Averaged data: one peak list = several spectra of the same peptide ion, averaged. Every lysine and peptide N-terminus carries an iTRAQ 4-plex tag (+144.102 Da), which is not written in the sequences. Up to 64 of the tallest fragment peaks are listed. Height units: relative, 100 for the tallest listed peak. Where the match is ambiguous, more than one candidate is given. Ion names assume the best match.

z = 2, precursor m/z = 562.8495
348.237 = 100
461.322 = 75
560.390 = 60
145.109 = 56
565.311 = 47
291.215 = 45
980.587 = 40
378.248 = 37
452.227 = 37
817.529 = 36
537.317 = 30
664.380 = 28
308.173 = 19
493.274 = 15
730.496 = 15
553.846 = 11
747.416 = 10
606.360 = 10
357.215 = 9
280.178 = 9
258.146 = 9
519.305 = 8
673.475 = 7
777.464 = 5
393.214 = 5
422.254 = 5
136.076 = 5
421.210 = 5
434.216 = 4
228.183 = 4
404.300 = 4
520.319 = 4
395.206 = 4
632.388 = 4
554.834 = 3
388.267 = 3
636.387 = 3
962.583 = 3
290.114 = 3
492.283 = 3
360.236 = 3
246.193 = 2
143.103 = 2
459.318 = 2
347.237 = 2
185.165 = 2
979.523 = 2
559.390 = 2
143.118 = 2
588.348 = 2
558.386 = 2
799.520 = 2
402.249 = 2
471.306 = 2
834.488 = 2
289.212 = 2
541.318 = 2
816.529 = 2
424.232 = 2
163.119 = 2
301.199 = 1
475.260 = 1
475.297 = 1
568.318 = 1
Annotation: 136.076 = Imm-Y, 145.109 = tag ion, 258.146 = int(SGI), 280.178 = a1, 291.215 = y1, 308.173 = b1, 348.237 = y2, 357.215 = int(SGIV), 395.206 = b2, 424.232 = a3, 434.216 = b3-18, 452.227 = b3, 461.322 = y3, 537.317 = a4, 553.846 = prec-18(2+), 560.390 = y4, 565.311 = b4, 636.387 = a5, 664.380 = b5, 673.475 = y5, 730.496 = y6, 777.464 = b6, 799.520 = y7-18, 817.529 = y7, 834.488 = b7
Proposed peptides:
  YSGIVIGK (99%)
Mods: only the fixed ones
Matched intensity: 75%

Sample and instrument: Organism of origin: Plasmodium falciparum. Fragmentation was done with HCD.